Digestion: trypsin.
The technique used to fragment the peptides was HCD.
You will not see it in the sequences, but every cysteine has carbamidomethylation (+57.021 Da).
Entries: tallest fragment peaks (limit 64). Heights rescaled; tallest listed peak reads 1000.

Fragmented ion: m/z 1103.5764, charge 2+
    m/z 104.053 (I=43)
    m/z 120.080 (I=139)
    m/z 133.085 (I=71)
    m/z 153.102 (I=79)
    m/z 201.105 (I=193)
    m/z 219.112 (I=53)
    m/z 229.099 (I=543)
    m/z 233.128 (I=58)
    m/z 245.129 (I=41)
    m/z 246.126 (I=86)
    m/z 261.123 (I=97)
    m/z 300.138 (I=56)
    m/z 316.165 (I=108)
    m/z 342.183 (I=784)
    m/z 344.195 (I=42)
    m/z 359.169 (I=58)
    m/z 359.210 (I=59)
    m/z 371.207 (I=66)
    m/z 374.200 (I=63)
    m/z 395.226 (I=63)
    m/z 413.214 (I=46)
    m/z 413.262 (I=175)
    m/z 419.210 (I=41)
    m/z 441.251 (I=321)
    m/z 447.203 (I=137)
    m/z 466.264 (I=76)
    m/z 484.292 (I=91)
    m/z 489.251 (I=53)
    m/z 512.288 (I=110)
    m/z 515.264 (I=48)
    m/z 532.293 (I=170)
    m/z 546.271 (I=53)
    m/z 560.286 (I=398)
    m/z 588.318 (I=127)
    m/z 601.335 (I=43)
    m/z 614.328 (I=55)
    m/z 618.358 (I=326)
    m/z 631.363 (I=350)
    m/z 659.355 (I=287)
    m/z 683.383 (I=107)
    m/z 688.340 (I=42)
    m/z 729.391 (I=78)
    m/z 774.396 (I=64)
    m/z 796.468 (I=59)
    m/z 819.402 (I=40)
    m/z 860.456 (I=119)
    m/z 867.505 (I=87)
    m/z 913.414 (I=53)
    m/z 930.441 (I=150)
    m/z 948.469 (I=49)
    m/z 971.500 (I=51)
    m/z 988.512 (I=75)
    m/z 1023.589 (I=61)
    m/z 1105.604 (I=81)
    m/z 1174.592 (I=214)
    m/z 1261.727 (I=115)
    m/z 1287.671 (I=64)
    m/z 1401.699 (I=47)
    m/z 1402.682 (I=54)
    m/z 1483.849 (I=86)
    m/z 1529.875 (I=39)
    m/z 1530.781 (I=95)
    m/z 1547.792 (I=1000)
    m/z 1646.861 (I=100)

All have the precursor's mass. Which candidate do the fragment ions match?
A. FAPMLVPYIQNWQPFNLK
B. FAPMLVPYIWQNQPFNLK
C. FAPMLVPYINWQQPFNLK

Which one? B, FAPMLVPYIWQNQPFNLK.

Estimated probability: 0.99
Peaks accounted for:
1547.792 y12
342.183 int(PML)
229.099 int(PM)
560.286 b5
631.363 a6
618.358 y5
441.251 int(PMLV)
659.355 b6
1174.592 y9
201.105 int(PM-CO)
532.293 a5
120.080 imm(F)
447.203 b4
860.456 y7
316.165 b3
1646.861 y13
261.123 int(PY)
729.391 y6-NH3
988.512 y8
774.396 y12^2
1287.671 y10
359.169 int(PFN)
233.128 int(PY-CO)
300.138 int(APM)
219.112 b2
601.335 y5-NH3
104.053 imm(M)
688.340 int(PYIWQ)
419.210 a4
245.129 int(ML)